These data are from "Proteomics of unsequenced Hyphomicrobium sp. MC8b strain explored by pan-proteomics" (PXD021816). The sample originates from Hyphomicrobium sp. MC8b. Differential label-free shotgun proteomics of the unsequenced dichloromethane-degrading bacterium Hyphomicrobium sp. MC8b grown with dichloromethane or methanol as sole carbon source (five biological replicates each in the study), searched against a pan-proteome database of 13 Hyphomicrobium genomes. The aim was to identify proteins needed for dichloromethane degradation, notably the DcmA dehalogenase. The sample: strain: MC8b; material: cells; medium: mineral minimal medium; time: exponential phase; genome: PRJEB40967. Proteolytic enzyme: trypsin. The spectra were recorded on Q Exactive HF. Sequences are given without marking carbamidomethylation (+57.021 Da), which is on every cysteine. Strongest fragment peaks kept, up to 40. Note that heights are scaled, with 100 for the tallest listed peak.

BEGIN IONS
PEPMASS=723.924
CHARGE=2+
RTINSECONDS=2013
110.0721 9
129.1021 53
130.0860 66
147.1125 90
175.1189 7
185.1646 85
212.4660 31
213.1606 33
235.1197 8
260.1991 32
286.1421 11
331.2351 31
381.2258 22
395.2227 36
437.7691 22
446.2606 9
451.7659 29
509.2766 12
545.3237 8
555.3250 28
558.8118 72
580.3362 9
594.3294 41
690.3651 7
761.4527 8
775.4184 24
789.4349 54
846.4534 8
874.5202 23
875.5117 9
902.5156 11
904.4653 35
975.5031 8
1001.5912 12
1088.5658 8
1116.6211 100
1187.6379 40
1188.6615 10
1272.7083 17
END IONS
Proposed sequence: VLEGRPHIVDAIK, 99%
Calculated mass: 1445.8354 Da
Explained intensity: 82%
Backbone bonds with an ion: 8 of 12
Source protein: Carbamoyl phosphate synthase large chain (carB, N0B6J0)
Residues: 1012-1024
Neutral mass: 1445.833 Da
Annotation: y1 = 147.1125, y2 = 260.1991, y3 = 331.2351, y4 = 446.2606, y5 = 545.3237, b2 = 213.1606, b5 = 555.3250, b7 = 789.4349, b7^2 = 395.2227, b8 = 902.5156, b8^2 = 451.7659, b9 = 1001.5912, b10 = 1116.6211, b10^2 = 558.8118, b11 = 1187.6379, b11^2 = 594.3294, y1-H2O = 129.1021, y1-NH3 = 130.0860, y8-H2O = 874.5202, y8-NH3 = 875.5117, y8-H2O^2 = 437.7691, a2 = 185.1646, PH internal = 235.1197, VDA internal = 286.1421, imm. H = 110.0721